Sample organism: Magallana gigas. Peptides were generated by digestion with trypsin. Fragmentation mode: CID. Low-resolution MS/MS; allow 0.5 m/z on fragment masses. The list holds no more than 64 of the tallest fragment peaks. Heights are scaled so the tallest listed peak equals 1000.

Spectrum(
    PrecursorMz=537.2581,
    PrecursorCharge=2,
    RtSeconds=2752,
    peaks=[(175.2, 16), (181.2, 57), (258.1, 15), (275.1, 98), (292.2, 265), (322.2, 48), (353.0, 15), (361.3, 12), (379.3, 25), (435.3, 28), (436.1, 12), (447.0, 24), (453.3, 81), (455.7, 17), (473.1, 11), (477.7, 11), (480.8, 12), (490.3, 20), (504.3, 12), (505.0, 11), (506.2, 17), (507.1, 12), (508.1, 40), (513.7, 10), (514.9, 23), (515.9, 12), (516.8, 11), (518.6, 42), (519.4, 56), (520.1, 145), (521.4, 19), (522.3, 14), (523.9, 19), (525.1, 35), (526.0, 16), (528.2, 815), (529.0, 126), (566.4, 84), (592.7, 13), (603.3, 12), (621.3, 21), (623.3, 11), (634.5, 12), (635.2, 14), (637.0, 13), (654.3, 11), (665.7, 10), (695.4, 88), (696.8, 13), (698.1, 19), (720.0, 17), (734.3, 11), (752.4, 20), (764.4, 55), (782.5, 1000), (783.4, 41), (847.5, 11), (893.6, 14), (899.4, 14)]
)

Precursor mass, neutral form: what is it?
1072.502 Da. Working: subtract the proton mass 1.00728 from the m/z, then multiply by 2.

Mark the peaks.
322.2 y2; 453.3 y3; 566.4 y4; 695.4 y5; 782.5 y6; 292.2 b2; 379.3 b3; 621.3 b5; 752.4 b6; 435.3 y3-H2O; 764.4 y6-H2O; 447.0 y7-H2O 2+; 275.1 b2-NH3; 490.3 b4-H2O; 528.2 p-H2O 2+; 783.4 y6 iso1

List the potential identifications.
YQSELMFR (almost certain)

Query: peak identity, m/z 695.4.
m/z 695.4: y5, the last 5 residues (ELMFR), charge 1+.

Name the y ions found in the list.
y2, y3, y4, y5 and y6.

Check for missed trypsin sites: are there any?
Zero missed sites.